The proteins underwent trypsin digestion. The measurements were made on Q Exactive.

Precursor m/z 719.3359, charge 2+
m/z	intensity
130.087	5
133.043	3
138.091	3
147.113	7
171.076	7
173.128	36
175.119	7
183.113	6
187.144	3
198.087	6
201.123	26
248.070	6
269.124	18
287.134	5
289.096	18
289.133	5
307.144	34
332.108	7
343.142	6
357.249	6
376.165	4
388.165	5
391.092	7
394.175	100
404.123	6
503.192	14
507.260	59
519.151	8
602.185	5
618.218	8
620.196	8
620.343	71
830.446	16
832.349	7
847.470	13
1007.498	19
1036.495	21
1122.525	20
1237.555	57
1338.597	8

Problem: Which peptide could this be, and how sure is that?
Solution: VTDDC[Carbamidomethyl]QVLLSC[Carbamidomethyl]K
Assignment confidence: near certain
Not ruled out: n/a

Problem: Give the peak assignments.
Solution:
y3: 394.175
y5: 620.343
y4: 507.260
y10: 1237.555
a2: 173.128
y2: 307.144
b2: 201.123
y9: 1122.525
y8: 1007.498
internal C[Carbamidomethyl]Q: 289.096
y7-NH3: 830.446
internal DC[Carbamidomethyl]QV: 503.192
y7: 847.470
internal DDC[Carbamidomethyl]Q: 519.151
y11: 1338.597
internal DDC[Carbamidomethyl]: 391.092
y1: 147.113
internal TDD: 332.108
b2-H2O: 183.113
internal DC[Carbamidomethyl]Q: 404.123
internal SC[Carbamidomethyl]: 248.070
y2-H2O: 289.133
internal C[Carbamidomethyl]QV: 388.165
y1-NH3: 130.087
y3-H2O: 376.165
immonium C(cam): 133.043

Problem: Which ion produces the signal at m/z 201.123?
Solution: The ion b2 accounts for m/z 201.123: the first 2 residues (VT), charge 1+.